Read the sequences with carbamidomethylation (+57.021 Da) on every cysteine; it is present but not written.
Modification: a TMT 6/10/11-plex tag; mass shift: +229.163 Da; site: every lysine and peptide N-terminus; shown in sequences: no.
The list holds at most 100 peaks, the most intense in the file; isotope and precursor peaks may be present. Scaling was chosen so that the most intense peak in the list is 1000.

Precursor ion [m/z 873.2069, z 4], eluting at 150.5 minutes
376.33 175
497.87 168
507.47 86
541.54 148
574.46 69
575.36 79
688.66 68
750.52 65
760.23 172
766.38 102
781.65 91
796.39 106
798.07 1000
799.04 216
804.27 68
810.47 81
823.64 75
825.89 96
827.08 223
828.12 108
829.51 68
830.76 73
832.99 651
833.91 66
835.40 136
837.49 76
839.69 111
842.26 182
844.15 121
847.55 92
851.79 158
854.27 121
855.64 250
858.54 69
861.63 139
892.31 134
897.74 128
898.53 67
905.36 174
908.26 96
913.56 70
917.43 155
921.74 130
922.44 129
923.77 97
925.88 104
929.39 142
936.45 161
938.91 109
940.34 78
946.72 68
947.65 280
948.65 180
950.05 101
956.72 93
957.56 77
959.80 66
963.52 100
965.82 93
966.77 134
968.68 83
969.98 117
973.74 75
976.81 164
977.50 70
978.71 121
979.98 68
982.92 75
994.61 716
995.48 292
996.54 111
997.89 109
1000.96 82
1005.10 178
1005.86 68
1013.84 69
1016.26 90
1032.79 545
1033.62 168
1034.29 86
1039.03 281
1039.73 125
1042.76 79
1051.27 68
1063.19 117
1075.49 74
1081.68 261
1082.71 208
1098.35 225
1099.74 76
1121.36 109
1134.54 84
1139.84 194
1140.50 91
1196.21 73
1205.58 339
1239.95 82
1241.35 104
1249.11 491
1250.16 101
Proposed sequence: WGLQDIDTIIDHASVGIMTLSPFDQMK
Confidence: very high, 99%
PTMs: only the fixed ones
Theoretical neutral mass: 3488.8089 Da
Precursor mass error: -3.0 ppm
Matched intensity: 28%
Backbone bonds with an ion: 10 of 26
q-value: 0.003
Precursor neutral mass: 3488.798 Da
Residues whose order the peaks leave open: W1-D5, I6-A13, S14-V15, G16-I17, T19-L20, P22-F23, D24-Q25
Peak annotations: y(1) = 376.33 | y(2) = 507.47 | y(7)²⁺ = 541.54 | y(4) = 750.52 | b(5) = 829.51 | y(14)²⁺ = 892.31 | b(15)²⁺ = 947.65 | y(6)-NH3 = 977.50 | y(6) = 994.61 | y(6) iso1 = 995.48 | b(17)²⁺ = 1032.79 | y(7) = 1081.68 | y(7) iso1 = 1082.71 | b(18)²⁺ = 1098.35 | b(20)-H2O²⁺ = 1196.21 | b(20)²⁺ = 1205.58 | b(21)²⁺ = 1249.11

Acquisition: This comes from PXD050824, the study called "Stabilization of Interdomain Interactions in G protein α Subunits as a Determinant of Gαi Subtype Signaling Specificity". Sample organism: Homo sapiens. The sample was digested using trypsin. Data were collected with CID fragmentation on Orbitrap Fusion. Expect fragment mass errors of up to 0.5 m/z.